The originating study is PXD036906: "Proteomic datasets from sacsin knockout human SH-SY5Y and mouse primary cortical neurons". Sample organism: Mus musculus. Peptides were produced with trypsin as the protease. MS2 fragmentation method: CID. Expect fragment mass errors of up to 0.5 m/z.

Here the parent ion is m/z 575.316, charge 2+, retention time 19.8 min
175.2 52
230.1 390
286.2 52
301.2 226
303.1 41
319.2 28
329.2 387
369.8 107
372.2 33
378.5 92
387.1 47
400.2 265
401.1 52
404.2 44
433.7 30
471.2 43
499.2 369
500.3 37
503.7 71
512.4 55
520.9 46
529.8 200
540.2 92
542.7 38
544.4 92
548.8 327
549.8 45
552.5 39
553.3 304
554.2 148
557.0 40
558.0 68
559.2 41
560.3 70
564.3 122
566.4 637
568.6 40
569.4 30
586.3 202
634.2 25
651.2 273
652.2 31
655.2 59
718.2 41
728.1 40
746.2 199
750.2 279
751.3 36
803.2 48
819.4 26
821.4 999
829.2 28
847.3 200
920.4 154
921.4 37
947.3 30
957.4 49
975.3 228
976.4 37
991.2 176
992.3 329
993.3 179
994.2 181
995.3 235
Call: (tmt)-VAVSC(cam)TQR [0.99]
Elemental formula: C44[13C]4H85N14[15N]O15S; Bond coverage: 7 of 7; Protein: Probable phospholipid-transporting ATPase IIB (Atp9b, P98195); Position in protein: 278-285; Organism: Mus musculus; Precursor neutral mass: 1148.617 Da; Order taken from the database: none
Peak assignments: {"y1 +R": 175.2, "y2 +Q": 303.1, "y3 +T": 404.2, "y4 +C(cam)": 564.3, "y5 +S": 651.2, "y6 +V": 750.2, "y7 +A": 821.4, "b1 +(tmt)-V": 329.2, "b2 +A": 400.2, "b3 +V": 499.2, "b4 +S": 586.3, "b5 +C(cam)": 746.2, "b6 +T": 847.3, "b7 +Q": 975.3, "y3-NH3": 387.1, "y5-NH3": 634.2, "y7-H2O": 803.2, "b7-H2O": 957.4, "a1": 301.2, "a2": 372.2, "a3": 471.2, "a6": 819.4, "p-H2O++": 566.4, "b2 isotope": 401.1, "b3 isotope": 500.3, "y5 isotope": 652.2, "y6 isotope": 751.3, "b7 isotope": 976.4}